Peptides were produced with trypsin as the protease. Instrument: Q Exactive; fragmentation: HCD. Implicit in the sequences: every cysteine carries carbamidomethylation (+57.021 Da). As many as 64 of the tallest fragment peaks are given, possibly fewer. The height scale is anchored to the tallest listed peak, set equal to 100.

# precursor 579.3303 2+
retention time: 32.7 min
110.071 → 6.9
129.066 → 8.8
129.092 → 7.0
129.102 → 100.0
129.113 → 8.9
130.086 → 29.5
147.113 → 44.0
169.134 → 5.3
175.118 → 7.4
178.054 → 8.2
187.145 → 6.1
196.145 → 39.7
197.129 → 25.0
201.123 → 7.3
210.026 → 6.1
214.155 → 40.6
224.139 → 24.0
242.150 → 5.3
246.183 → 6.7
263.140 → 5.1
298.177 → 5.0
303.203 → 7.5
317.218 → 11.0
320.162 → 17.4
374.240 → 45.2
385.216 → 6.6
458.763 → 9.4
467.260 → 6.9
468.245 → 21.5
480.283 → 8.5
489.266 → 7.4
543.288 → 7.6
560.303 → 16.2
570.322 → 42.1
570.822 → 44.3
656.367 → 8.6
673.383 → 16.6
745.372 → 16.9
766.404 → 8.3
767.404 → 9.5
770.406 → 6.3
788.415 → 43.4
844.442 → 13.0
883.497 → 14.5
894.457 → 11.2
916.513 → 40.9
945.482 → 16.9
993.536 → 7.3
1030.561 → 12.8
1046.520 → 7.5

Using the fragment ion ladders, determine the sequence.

With a charge of 2+, the precursor at m/z 579.3303 amounts to 1156.646 Da as a neutral molecule.

y series read C-terminus first; origin at water plus a proton (19.018):
y1 147.113: +128.095 = K
y2 246.183: +99.070 = V
y3 303.203: +57.020 = G
y4 374.240: +71.037 = A
y5 489.266: +115.026 = D
y6 560.303: +71.037 = A
y7 673.383: +113.080 = L/I
y8 788.415: +115.032 = D
y9 916.513: +128.098 = K
The gap from the last y ion to the whole peptide (MH+) is 241.14, which corresponds to tentatively L/I + Q, order unknown

Putting the steps together: <gap 241.14>KDLADAGVK. This is not a full sequence. Each L may be isoleucine.

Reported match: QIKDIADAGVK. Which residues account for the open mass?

The gap of 241.14 is QI, calculated 241.143.
Peptide mass: 1156.645 Da (calculated).

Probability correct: 99%
Labelled peaks:
m/z 129.102: y(1)-H2O
m/z 374.240: y(4)
m/z 570.822: precursor-NH3^2
m/z 147.113: y(1)
m/z 788.415: y(8)
m/z 570.322: precursor-H2O^2
m/z 916.513: y(9)
m/z 214.155: a(2)
m/z 130.086: y(1)-NH3
m/z 224.139: b(2)-H2O
m/z 468.245: b(4)-NH3
m/z 673.383: y(7)
m/z 560.303: y(6)
m/z 458.763: y(9)^2
m/z 129.066: AG internal
m/z 656.367: y(7)-NH3
m/z 766.404: b(7)-H2O
m/z 303.203: y(3)
m/z 489.266: y(5)
m/z 993.536: b(10)-H2O
m/z 467.260: b(4)-H2O
m/z 246.183: y(2)
m/z 770.406: y(8)-H2O
m/z 242.150: b(2)